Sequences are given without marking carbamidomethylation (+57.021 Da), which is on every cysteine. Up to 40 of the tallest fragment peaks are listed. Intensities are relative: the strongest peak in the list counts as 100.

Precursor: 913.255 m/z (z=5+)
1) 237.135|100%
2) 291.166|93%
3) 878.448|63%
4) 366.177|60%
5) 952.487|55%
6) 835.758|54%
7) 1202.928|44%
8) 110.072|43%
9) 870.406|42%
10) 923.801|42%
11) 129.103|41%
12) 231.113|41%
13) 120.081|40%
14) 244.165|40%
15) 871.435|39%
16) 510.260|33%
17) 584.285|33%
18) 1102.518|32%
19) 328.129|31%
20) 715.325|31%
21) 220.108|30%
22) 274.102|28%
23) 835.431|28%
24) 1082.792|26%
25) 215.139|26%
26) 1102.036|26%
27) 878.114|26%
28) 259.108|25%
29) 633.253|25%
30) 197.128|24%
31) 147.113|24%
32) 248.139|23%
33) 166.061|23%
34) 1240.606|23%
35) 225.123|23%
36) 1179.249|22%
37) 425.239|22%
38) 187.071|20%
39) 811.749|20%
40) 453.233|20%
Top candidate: VHEFAMKLAGATYMEIHQAGGGIHFTVERTRQATEEELFR picked at isotope +1 (about even, 60%); or something unlisted (about even, 40%)
Neutral mass: 4561.239 Da (M+1 peak)
Assigned peaks: 110.072 imm H; 120.081 imm F; 237.135 b_2; 366.177 b_3; 584.285 b_5; 715.325 b_6; 811.749 y_21 3+; 835.431 y_22 3+; 878.114 y_23 3+; 878.448 y_23 3+ 13C; 923.801 y_24 3+

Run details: The material is from Homo sapiens. The digestion used trypsin. These are HCD spectra.